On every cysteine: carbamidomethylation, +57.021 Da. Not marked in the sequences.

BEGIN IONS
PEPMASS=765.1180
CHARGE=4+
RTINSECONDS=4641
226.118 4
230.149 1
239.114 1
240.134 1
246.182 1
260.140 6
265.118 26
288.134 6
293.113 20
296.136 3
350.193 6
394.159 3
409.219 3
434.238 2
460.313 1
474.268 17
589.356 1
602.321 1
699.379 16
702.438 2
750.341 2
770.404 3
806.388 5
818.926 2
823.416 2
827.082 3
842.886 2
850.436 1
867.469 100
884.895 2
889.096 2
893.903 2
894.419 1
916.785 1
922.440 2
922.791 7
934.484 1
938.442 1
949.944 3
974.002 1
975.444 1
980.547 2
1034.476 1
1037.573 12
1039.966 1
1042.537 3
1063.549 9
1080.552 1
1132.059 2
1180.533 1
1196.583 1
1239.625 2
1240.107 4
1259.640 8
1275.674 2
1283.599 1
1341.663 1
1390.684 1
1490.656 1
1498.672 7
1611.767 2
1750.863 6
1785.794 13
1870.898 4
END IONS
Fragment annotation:
- y4, 474.268
- y5, 602.321
- y6, 699.379
- y6^2+, 350.193
- y7, 770.404
- y8, 867.469
- y8^2+, 434.238
- y9, 980.547
- y10, 1037.573
- y12, 1275.674
- y13, 1390.684
- y17^2+, 974.002
- y22^2+, 1239.625
- y24^3+, 922.440
- b2, 293.113
- b3, 394.159
- b23^3+, 894.419
- y8-NH3, 850.436
- b22-H2O^2+, 1283.599
- a2, 265.118
- internal-PQ, 226.118
- internal-TH, 239.114
- internal-TW-CO, 260.140
- internal-TW, 288.134
- internal-THG, 296.136
- internal-THGI, 409.219
Peptide matches:
- YETWSESDLKEWLDTHGIPAPQPTTR [0.99]
PTMs: none; Formula: C137H201N35O45; Monoisotopic mass: 3056.4516 Da; Explained intensity: 69%; Backbone bonds with an ion: 14 of 25; Source protein: MSC1 protein (SMACR_07332, A0A8S8ZCX6); Species: Sordaria macrospora; Neutral mass: 3056.443 Da; Residues the ladder does not order: Y1-E2, S5-L9, K10-L13, T15-H16, T24-R26

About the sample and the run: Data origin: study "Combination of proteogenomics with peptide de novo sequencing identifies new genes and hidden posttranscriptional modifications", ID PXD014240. The sample is from Sordaria macrospora. Sample conditions: strain: R19027 (wild type); genotype: wild type; genome: PRJNA391581; material: mycelium; time: 7 days; medium: BMM liquid medium; method: trypsin digestion, pH 8. The digesting enzyme was trypsin.